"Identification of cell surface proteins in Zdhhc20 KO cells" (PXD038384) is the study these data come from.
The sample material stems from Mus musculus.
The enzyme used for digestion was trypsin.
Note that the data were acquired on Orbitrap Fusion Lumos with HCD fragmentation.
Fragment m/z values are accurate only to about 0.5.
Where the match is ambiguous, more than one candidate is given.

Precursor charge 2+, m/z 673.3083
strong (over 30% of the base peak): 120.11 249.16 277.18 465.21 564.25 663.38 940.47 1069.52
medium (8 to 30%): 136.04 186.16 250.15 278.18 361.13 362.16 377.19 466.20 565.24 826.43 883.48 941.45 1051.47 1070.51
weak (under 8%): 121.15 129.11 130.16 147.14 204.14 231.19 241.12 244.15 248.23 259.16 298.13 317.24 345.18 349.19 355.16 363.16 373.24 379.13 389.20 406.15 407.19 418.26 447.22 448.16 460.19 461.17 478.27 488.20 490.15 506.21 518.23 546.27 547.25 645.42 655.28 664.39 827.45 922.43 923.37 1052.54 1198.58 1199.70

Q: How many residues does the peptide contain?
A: A total of 12 residues.

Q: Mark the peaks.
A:
147.14  y_1
248.23  y_2
362.16  y_3
465.21  y_4
564.25  y_5
663.38  y_6
826.43  y_7
883.48  y_8
940.47  y_9
1069.52  y_10
1198.58  y_11
277.18  b_2
406.15  b_3
129.11  y_1-H2O
231.19  y_2-NH3
345.18  y_3-NH3
447.22  y_4-H2O
448.16  y_4-NH3
546.27  y_5-H2O
547.25  y_5-NH3
645.42  y_6-H2O
922.43  y_9-H2O
1051.47  y_10-H2O
259.16  b_2-H2O
389.20  b_3-NH3
249.16  a_2
655.28  a_6
136.04  imm. Y
363.16  y_3 isotope
466.20  y_4 isotope
565.24  y_5 isotope
827.45  y_7 isotope
941.45  y_9 isotope
1070.51  y_10 isotope
1199.70  y_11 isotope

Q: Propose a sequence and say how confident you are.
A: FEEGGYVVCNTK
Conf.: secure